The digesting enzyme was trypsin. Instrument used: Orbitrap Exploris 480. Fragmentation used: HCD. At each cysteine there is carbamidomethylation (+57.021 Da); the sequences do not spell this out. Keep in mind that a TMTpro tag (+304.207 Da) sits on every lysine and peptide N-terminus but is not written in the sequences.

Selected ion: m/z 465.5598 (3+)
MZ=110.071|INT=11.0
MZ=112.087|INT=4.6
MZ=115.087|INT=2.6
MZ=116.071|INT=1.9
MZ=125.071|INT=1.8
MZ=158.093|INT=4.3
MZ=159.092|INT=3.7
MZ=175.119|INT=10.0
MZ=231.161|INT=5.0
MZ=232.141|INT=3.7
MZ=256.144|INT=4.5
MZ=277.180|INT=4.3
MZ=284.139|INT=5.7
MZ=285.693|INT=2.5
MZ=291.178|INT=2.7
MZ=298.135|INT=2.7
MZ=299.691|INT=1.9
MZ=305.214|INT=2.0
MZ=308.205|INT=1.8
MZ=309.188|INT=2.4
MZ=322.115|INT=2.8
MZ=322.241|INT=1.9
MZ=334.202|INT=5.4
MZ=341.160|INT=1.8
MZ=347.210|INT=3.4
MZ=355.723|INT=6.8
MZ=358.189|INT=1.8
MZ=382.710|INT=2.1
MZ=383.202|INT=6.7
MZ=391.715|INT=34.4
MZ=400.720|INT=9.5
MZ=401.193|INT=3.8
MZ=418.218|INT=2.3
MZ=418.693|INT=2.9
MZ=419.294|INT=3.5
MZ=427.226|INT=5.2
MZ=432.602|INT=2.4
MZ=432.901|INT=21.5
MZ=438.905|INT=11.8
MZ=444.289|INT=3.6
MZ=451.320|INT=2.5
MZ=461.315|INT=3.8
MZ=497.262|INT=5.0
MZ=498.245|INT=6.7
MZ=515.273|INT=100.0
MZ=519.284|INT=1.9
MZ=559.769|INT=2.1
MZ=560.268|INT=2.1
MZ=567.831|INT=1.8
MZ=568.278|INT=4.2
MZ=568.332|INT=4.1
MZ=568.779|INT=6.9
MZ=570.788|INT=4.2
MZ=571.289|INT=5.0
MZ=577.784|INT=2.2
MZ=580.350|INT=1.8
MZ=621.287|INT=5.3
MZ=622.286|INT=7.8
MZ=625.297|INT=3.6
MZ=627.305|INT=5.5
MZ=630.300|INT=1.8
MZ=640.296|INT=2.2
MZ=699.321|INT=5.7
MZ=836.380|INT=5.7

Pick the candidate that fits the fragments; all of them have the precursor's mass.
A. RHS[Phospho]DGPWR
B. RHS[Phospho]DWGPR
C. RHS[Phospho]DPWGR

C: RHS[Phospho]DPWGR. The b and y ion matches total 6 for A, 6 for B and 8 for C.

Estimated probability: 0.99
Matched peaks: 110.071 is immonium H; 112.087 is immonium R-NH3; 158.093 is y1-NH3; 159.092 is immonium W; 175.119 is y1; 231.161 is b1(2+); 232.141 is y2; 256.144 is internal PW-CO; 284.139 is internal PW; 291.178 is b2-NH3(2+); 299.691 is b2(2+); 305.214 is whole tag; 334.202 is b3-H3PO4(2+); 341.160 is internal PWG; 391.715 is b4-H3PO4(2+); 401.193 is y3-NH3; 418.218 is y3; 418.693 is y7-H3PO4(2+); 432.901 is prec-H3PO4(3+); 461.315 is b1; 497.262 is y4-H2O; 498.245 is y4-NH3; 515.273 is y4; 630.300 is y5; 699.321 is y6-H3PO4; 836.380 is y7-H3PO4